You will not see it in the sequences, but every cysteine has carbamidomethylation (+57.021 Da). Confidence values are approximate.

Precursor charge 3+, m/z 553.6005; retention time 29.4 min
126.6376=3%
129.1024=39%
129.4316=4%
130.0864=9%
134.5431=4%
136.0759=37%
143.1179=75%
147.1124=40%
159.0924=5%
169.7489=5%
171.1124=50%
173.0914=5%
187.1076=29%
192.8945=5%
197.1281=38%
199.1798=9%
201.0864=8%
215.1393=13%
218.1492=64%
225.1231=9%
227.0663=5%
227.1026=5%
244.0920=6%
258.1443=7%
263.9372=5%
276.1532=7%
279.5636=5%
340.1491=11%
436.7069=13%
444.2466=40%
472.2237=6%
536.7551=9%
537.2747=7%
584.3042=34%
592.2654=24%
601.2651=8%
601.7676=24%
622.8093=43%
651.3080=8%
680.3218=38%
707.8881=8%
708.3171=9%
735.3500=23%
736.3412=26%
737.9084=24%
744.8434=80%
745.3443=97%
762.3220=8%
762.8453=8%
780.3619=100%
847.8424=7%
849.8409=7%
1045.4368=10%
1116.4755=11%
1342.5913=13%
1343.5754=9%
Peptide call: VAEDGDELRTEPEAK - 0.99
Mods: none
Elemental formula: C68H111N19O29
Theoretical neutral mass: 1657.7795 Da
Matched intensity: 58%
Cleavages seen: 7 of 14
Taxon: Homo sapiens
Precursor neutral mass: 1657.780 Da
Residues the ladder does not order: G5-E11, P12-E13
Explained peaks: 129.1024: y1-H2O, 130.0864: y1-NH3, 143.1179: a2, 147.1124: y1, 171.1124: b2, 173.0914: internal-AE-CO, 201.0864: internal-AE, 218.1492: y2, 227.1026: internal-EP, 444.2466: y4, 622.8093: y11²⁺, 680.3218: y12²⁺, 744.8434: y13²⁺, 745.3443: y13²⁺+i, 780.3619: y14²⁺

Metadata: Sample: Homo sapiens. The experiment used HCD for fragmentation.